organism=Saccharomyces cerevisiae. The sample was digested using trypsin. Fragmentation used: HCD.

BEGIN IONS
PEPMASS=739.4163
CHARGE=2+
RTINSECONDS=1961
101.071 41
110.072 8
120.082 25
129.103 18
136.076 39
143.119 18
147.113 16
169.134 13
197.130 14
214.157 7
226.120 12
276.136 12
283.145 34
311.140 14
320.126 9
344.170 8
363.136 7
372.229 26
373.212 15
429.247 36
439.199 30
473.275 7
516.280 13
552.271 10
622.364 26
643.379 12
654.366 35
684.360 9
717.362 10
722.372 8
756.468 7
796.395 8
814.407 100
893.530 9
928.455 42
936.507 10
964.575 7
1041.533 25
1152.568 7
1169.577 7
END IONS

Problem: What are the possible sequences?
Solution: GIPVM(+15.99)AHIGLTPQK
How sure: 99%

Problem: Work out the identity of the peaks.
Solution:
ion	m/z
y1	147.11
y3	372.23
y4	473.28
y6	643.38
y7	756.47
y8	893.53
y9	964.58
y12^2+	654.37
b7	722.37
y1-H2O	129.10
y12-CH4SO^2+	622.36
a2	143.12
internal-PVM(+15.99)	344.17
immonium Q	101.07
immonium H	110.07
Probable second peptide in the scan: YFQLNPSNSPNAK, 2+, precursor 740.37. Ions: b2 311.14, y4 429.25, b3 439.20, y5 516.28, y7 717.36, y8 814.41, y9 928.46